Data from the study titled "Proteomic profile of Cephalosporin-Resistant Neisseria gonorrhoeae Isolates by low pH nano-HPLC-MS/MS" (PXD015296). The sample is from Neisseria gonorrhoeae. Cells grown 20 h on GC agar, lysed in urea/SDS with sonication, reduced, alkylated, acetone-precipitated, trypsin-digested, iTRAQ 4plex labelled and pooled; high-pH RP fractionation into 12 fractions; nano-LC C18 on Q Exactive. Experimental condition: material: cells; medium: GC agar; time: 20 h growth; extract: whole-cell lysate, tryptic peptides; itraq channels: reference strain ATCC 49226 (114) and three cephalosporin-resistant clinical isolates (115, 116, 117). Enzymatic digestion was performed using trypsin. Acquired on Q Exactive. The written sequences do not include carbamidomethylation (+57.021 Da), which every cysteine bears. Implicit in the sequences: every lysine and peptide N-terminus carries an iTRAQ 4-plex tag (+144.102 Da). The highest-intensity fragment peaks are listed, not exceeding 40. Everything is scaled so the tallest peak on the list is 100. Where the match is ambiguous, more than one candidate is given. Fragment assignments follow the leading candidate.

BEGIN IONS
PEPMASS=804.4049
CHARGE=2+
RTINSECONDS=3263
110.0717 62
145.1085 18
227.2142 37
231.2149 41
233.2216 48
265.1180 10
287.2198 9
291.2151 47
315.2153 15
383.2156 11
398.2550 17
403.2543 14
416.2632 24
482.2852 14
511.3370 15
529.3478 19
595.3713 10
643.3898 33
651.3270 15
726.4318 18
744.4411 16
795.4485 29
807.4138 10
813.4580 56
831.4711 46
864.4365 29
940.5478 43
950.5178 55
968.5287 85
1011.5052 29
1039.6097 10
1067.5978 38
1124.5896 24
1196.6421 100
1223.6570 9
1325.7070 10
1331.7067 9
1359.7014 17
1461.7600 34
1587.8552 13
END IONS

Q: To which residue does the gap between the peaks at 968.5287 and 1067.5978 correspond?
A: Gap: 99.0691 | Match: valine (V) | Residue mass: 99.0684

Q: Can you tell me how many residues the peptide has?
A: 13 residues.

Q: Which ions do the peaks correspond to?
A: {"b2": 315.22, "b3": 416.26, "b4": 529.35, "b5": 643.39, "b6": 744.44, "b7": 831.47, "b8": 968.53, "b9": 1067.60, "b10": 1196.64, "b11": 1359.70, "b3-H2O": 398.26, "b4-H2O": 511.34, "b6-H2O": 726.43, "b7-H2O": 813.46, "b8-H2O": 950.52, "a2": 287.22, "a9": 1039.61, "a11": 1331.71, "immonium H": 110.07, "cleaved tag": 145.11}

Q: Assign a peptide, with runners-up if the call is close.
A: GITINTSHVEYET
Assignment confidence: very high
Also possible: -